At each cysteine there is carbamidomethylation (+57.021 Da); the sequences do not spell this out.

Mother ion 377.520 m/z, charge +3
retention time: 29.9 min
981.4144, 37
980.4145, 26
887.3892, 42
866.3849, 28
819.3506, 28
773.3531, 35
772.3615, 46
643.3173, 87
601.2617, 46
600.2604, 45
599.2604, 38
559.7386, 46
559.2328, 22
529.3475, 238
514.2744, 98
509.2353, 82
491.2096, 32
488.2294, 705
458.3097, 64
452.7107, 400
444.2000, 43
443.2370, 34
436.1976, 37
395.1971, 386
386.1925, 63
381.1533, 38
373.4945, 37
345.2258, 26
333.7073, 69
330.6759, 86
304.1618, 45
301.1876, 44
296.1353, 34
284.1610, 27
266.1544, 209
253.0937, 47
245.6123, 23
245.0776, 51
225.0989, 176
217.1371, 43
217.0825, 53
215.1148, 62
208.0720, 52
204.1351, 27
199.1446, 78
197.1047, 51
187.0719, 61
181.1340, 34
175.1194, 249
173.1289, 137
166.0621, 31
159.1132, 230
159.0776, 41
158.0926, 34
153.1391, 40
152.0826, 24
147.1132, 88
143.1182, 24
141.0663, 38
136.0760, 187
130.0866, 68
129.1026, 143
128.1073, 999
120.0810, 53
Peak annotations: 175.12 -> y(1), 304.16 -> y(2), 266.15 -> y(4)(2+), 330.68 -> y(5)(2+), 395.20 -> y(6)(2+), 452.71 -> y(7)(2+), 488.23 -> y(8)(2+), 158.09 -> y(1)-NH3, 443.24 -> y(3)-NH3, 514.27 -> y(4)-NH3, 643.32 -> y(5)-NH3, 772.36 -> y(6)-NH3, 386.19 -> y(6)-H2O(2+), 887.39 -> y(7)-NH3, 444.20 -> y(7)-NH3(2+), 128.11 -> a(1), 199.14 -> a(2), 159.08 -> int(AD-CO), 187.07 -> int(AD), 217.08 -> int(DE-CO), 245.08 -> int(DE)
Peptide call: (ac)-LADEEARER
Match probability: 0.90
Modified residues: acetylation on the N-terminus
Formula: C45H75N15O19
Theoretical neutral mass: 1129.5364 Da
Share of listed intensity explained: 59%
Measured neutral mass: 1129.538 Da
Residues whose order the peaks leave open: A6-R7

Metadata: organism=Bombyx mori. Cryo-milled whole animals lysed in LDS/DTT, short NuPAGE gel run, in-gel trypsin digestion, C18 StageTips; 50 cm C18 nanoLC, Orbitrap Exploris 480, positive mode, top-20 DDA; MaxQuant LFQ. Experimental condition: material: whole animal; time: pupa, day 3 post-pupation; stage: pupa. The digesting enzyme was trypsin. For these measurements the instrument was Orbitrap Exploris 480 and fragmentation was done by HCD.